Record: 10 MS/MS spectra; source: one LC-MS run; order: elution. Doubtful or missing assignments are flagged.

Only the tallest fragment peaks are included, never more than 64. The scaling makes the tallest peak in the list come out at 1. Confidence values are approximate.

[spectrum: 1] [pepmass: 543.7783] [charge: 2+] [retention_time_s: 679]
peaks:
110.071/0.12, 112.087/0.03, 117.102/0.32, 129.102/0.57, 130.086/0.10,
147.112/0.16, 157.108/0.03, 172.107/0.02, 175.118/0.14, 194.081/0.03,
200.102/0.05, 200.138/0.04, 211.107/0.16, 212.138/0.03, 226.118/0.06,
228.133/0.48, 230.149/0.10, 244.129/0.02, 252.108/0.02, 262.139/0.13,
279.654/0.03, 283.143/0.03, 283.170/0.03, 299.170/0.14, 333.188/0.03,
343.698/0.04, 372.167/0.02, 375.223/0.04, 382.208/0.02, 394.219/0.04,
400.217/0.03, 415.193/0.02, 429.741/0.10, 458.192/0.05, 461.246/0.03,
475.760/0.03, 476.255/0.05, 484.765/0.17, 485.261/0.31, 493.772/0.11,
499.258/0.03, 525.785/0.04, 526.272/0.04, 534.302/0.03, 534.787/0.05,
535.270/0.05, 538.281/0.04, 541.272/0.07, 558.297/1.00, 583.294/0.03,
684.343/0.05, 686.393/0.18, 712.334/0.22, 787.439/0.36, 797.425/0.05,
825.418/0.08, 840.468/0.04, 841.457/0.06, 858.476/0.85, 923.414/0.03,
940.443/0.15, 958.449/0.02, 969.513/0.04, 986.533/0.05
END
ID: RPANSGELDK (probable, 90%)
Formula: C44H75N15O17 | Calculated mass: 1085.5465 Da | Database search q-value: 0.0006 | Source protein: Death-inducer obliterator 1 (DIDO1, Q9BTC0) | Stretches of unproven order: R1-S5
Fragment annotation:
ion	m/z
y1-H2O	129.102
b7	712.334
y1	147.112
b9	940.443
y2	262.139
y1-NH3	130.086
b8	825.418
a7	684.343
prec-NH3++	535.270
a8	797.425
b5	526.272
y3	375.223
b6	583.294
immonium R-NH3	112.087
b9-NH3	923.414
b6-H2O++	283.143
y2-H2O	244.129
Apparently also in the isolation window: VQATKPQASR, 2+, precursor 543.30. Ions: y1 175.118, b2 228.133, b3 299.170, y3 333.188, b4 400.217, y4 461.246, y5 558.297, y6 686.393, y7 787.439, y8 858.476, y9 986.533

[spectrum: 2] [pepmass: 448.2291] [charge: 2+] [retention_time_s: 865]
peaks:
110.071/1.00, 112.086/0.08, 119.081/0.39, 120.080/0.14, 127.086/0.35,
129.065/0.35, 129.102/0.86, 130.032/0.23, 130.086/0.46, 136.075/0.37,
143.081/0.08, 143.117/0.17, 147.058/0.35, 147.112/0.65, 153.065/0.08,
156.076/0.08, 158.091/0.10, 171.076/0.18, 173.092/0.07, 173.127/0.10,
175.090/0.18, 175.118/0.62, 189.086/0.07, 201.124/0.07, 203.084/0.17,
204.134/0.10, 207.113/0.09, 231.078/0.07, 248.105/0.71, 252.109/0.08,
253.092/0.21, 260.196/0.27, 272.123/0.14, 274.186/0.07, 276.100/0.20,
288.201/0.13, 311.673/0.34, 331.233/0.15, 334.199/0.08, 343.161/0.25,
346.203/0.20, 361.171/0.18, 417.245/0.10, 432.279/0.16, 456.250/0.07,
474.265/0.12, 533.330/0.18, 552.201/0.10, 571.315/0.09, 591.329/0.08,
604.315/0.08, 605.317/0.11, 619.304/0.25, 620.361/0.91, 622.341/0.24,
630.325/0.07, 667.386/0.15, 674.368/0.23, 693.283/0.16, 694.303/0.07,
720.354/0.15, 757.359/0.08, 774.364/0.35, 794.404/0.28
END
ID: TC[+71.0371]STTALK (probable, 90%)
Source protein: Heterochromatin protein 1-binding protein 3 (HP1BP3, Q5SSJ5)
Fragment annotation:
ion	m/z
y6	620.361
y1-H2O	129.102
a2	248.105
y1	147.112
y1-NH3	130.086
y7	794.404
y2	260.196
b2	276.100
int. STTA	361.171
y5	533.330
y4	432.279
y3	331.233

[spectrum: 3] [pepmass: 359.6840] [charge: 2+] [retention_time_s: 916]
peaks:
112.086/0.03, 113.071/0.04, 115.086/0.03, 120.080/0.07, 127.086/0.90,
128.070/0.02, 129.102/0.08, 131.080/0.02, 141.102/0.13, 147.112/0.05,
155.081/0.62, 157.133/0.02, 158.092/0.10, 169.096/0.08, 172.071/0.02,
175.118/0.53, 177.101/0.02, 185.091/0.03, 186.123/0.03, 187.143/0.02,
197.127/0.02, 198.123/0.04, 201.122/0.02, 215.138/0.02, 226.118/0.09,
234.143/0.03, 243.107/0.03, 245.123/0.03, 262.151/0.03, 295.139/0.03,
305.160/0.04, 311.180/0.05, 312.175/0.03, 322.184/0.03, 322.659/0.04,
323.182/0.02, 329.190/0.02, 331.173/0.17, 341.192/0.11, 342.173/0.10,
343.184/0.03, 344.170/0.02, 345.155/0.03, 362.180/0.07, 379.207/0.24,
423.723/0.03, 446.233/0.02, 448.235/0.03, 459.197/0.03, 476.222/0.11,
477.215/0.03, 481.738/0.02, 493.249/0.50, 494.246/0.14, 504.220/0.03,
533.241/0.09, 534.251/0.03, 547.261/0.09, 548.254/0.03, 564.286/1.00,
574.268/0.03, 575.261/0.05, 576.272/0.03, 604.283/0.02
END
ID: GPANGFR (secure, 98%)
Formula: C31H47N11O9 | Calculated mass: 717.3558 Da | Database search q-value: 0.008 | Source protein: Caprin-1 (CAPRIN1, Q14444) | Stretches of unproven order: none
Fragment annotation:
ion	m/z
y5	564.286
a2	127.086
b2	155.081
y1	175.118
y4	493.249
y3	379.207
y6++	331.173
int. PA-CO	141.102
y4-NH3	476.222
y1-NH3	158.092
y5-NH3	547.261
b3	226.118
int. PA	169.096
y3-NH3	362.180
immonium F	120.080
y2-NH3	305.160
a3	198.123
y6-NH3++	322.659
immonium R-NH3	112.086
int. ANG	243.107
y2	322.184
int. NG	172.071

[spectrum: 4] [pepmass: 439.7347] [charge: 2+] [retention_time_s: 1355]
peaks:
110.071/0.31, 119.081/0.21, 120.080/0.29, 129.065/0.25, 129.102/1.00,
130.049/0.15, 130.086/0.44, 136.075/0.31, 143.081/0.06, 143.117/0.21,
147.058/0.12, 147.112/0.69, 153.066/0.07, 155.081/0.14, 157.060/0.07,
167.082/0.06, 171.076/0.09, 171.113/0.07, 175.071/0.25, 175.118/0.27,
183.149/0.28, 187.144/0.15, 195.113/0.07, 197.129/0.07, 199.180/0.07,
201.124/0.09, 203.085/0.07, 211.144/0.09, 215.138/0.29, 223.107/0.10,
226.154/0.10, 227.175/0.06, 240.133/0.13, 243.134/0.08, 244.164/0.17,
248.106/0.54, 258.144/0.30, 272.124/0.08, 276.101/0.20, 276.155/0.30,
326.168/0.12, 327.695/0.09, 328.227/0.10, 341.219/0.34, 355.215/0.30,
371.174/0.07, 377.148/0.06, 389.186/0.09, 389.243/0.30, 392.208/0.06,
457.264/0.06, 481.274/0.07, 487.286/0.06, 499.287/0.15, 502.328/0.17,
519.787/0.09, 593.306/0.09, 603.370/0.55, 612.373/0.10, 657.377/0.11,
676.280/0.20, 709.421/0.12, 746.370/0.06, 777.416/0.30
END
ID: TC[+71.0371]TLLEK (probable, 90%)
Source protein: Aspartyl/asparaginyl beta-hydroxylase (ASPH, Q12797)
Fragment annotation:
ion	m/z
y1-H2O	129.102
y1	147.112
y5	603.370
a2	248.106
y1-NH3	130.086
y3	389.243
y2-H2O	258.144
y2	276.155
y6	777.416
b2	276.101
y4	502.328
int. C[+71.0371]TL	389.186
int. C[+71.0371]TL-H2O	371.174
int. TLLE	457.264
b3	377.148

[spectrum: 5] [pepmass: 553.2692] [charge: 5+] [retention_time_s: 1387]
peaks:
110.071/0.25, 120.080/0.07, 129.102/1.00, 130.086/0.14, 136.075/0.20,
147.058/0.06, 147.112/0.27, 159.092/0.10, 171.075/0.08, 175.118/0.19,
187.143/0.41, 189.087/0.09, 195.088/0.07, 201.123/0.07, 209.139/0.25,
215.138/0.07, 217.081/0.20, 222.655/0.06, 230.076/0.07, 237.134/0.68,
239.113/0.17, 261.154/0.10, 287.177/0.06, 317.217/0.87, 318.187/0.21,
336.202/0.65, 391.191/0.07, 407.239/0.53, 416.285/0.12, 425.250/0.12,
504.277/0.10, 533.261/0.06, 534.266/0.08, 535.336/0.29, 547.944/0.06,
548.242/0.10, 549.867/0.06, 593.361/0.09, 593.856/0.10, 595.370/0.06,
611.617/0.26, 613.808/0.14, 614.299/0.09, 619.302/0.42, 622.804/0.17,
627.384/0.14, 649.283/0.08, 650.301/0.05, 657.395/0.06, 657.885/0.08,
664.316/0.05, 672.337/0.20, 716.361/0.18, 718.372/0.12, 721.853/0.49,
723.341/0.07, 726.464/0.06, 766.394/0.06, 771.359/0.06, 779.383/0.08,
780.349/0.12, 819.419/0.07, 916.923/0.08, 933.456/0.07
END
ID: THTIWYKPVREDEESNKDC[+71.0371]VGGK (uncertain, 60%)
Fragment annotation:
ion	m/z
y1-H2O	129.102
y1	147.112
y16+++	611.617
immonium H	110.071
immonium Y	136.075
b2	239.113
y1-NH3	130.086
y3	261.154
immonium W	159.092
y16++	916.923
y5	534.266
prec-NH3^5	549.867

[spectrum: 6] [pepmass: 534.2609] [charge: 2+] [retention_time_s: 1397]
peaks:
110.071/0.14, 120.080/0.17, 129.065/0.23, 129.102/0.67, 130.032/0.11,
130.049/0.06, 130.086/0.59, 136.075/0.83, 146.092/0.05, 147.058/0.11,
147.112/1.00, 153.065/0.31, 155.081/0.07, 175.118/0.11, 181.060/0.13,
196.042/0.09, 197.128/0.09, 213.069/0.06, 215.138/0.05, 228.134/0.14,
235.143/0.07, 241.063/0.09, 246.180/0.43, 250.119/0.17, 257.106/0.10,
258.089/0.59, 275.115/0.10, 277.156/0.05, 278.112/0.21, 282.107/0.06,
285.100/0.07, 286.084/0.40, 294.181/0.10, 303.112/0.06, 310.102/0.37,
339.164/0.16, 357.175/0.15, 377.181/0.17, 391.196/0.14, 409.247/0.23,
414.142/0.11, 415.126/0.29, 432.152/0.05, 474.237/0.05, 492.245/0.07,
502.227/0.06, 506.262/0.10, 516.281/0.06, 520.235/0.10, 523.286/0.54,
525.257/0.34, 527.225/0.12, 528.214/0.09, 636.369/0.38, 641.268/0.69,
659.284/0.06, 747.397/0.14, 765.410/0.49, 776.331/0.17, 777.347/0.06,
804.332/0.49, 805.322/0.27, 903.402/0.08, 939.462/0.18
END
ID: QC[+71.0371]EINYVK (probable, 90%)
Source protein: Protein FRG1 (FRG1, Q14331)
Fragment annotation:
ion	m/z
y1	147.112
immonium Y	136.075
b5-H2O	641.268
y1-H2O	129.102
y1-NH3	130.086
y4	523.286
b6-H2O	804.332
y6	765.410
y2	246.180
b2-NH3	286.084
y5	636.369
prec-H2O++	525.257
b3-NH3	415.126
b6-NH3	805.322
y3	409.247
int. NY	278.112
y7	939.462
int. NYV	377.181
int. NY-CO	250.119
int. EIN-H2O	339.164
int. EIN	357.175
y6-H2O	747.397
int. INY	391.196
int. IN	228.134
b4-H2O	527.225
b3-H2O	414.142
a2	275.115
y4-NH3	506.262
int. EINY	520.235
b4-NH3	528.214
b7-H2O	903.402
b2-H2O	285.100
b2	303.112
b5	659.284
b3	432.152

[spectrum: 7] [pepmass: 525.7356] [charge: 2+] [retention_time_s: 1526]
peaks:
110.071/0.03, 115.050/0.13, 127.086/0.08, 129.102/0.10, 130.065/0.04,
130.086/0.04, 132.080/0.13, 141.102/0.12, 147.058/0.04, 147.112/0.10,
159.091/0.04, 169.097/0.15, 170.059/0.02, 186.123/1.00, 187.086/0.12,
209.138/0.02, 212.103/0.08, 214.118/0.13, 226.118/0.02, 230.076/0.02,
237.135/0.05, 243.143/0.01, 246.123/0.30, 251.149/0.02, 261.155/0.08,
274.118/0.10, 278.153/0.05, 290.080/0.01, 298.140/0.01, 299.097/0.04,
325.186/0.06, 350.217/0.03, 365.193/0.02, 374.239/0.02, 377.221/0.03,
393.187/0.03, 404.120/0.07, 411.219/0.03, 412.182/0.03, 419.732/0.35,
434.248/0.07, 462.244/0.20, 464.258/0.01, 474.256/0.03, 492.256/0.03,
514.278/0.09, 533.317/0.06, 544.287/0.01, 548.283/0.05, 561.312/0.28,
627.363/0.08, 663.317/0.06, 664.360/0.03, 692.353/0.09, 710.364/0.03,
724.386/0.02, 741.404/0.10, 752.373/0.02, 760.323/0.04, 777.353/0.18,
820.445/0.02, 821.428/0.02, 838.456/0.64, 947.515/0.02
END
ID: SWNDC[+71.0371]LNK (probable, 90%)
Source protein: FACT complex subunit SPT16 (SUPT16H, Q9Y5B9)
Fragment annotation:
ion	m/z
a2	246.123
y6	777.353
b2	274.118
y1-H2O	129.102
y1	147.112
y2	261.155
y5	663.317
y4	548.283
immonium W	159.091
y1-NH3	130.086
y6-NH3	760.323
y3	374.239
y2-H2O	243.143
Apparently also in the isolation window: NVPNLHVMK, 2+, precursor 526.29. Ions: b2 214.118, y2 278.153, y3 377.221, y4 514.278, y5 627.363, y6 741.404, y7 838.456

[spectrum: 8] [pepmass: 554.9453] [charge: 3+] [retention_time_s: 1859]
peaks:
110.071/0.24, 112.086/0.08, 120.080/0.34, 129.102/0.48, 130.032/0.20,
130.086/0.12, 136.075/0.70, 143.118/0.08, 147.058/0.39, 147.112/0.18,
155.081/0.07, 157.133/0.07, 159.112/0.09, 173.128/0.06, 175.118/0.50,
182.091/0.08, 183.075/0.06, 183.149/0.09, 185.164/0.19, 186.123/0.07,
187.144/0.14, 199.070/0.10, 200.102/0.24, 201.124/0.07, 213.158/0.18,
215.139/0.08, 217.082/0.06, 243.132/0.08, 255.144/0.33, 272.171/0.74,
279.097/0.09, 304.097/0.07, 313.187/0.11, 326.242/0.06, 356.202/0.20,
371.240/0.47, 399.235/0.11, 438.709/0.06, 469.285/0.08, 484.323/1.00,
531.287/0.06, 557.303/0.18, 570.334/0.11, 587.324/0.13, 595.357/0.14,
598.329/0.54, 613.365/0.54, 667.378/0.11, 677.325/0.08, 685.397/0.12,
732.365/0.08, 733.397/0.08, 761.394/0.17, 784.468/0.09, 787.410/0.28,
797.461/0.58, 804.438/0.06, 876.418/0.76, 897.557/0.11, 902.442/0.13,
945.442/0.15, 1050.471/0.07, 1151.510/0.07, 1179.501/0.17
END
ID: AQRIEYDC[+71.0371]ELVPR (probable, 90%)
Source protein: Protein RCC2 (RCC2, Q9P258)
Fragment annotation:
ion	m/z
y4	484.323
b7	876.418
y2	272.171
immonium Y	136.075
y5	613.365
b5	598.329
y1	175.118
y3	371.240
y2-NH3	255.144
y6	787.410
b2	200.102
b3	356.202
int. LV-CO	185.164
int. LV	213.158
b6	761.394
b9	1179.501
y5-H2O	595.357
y7	902.442
a5	570.334
int. RIE	399.235
int. YD	279.097
int. IE-CO	215.139
b2-H2O	182.091
immonium R-NH3	112.086
int. IE	243.132
a6	733.397
b4	469.285
y11++	732.365
y3++	186.123
int. C[+71.0371]E	304.097
b8	1050.471
a9	1151.510
b2-NH3	183.075
b7++	438.709

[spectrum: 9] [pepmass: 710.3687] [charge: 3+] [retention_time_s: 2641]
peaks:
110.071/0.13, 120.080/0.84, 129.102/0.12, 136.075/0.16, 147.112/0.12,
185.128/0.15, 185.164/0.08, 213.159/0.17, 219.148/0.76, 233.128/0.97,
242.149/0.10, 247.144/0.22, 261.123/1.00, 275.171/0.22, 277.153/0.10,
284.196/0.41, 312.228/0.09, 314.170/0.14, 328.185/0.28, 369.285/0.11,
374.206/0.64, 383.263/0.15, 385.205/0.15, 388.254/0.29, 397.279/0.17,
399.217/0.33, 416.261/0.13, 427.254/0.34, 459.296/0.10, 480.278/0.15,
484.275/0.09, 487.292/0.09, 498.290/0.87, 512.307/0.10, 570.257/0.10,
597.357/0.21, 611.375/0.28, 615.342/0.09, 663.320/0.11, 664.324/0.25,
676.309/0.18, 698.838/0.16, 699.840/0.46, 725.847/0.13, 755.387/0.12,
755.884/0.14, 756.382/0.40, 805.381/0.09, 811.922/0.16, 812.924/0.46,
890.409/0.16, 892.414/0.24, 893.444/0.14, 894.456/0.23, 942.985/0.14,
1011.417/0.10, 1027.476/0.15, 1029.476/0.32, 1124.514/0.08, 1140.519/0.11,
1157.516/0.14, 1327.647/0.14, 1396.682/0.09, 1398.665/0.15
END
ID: FVPYLIAGIQHGC[+71.0371]QDIGAR (probable, 90%)
Source protein: Inosine-5'-monophosphate dehydrogenase 1 (IMPDH1, P20839)
Fragment annotation:
ion	m/z
immonium F	120.080
a2	219.148
int. PYL	374.206
b2	247.144
y13++	698.838
y8	890.409
y15++	811.922
immonium Y	136.075
y9	1027.476
y14++ isotope	755.884
y16++	893.444
immonium H	110.071
y4	416.261
y14++	755.387
y12++	663.320
int. IAG	242.149
int. PYLI	487.292
y13	1396.682

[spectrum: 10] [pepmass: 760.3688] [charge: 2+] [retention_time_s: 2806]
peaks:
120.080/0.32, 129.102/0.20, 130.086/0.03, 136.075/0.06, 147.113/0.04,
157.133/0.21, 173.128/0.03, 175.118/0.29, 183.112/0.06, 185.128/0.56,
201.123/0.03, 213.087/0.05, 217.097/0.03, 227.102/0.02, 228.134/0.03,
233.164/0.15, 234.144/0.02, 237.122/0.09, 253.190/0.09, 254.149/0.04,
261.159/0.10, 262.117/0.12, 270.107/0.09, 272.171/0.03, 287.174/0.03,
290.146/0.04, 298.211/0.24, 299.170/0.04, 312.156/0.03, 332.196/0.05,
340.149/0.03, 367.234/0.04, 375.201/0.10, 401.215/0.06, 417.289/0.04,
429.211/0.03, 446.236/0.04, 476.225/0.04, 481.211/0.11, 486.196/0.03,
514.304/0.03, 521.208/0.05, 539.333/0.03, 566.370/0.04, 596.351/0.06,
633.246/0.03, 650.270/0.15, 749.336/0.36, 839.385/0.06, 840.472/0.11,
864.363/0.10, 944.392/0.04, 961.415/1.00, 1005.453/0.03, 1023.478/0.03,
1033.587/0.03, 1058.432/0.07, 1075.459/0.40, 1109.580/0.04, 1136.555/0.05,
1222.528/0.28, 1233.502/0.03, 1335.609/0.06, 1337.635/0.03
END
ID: LALFNPDVC[+71.0371]WDR (probable, 90%)
Source protein: Cytochrome c oxidase subunit NDUFA4 (NDUFA4, O00483)
Fragment annotation:
ion	m/z
y7	961.415
b2	185.128
y8	1075.459
y5	749.336
immonium F	120.080
y1	175.118
y9	1222.528
b3	298.211
a2	157.133
int. LF-CO	233.164
y4	650.270
int. FN	262.117
y7++	481.211
int. LF	261.159
y6	864.363
int. LFN	375.201
y8-NH3	1058.432
y10	1335.609
int. ALF	332.196
int. PD	213.087
y3	476.225
y2	290.146
y7-NH3	944.392
int. ALFN	446.236
int. PDVC[+71.0371]	486.196
y4-NH3	633.246
int. PDV	312.156

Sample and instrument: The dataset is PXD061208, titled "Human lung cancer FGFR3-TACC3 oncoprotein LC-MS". The origin of the sample is Homo sapiens. Recorded for this sample: strain: A549; material: cell lysate immunoprecipitate; genotype: FGFR3 overexpression; extract: anti-FLAG immunoprecipitation. The proteins had been digested by trypsin. Note that the data were acquired on Orbitrap Exploris 480 with HCD fragmentation.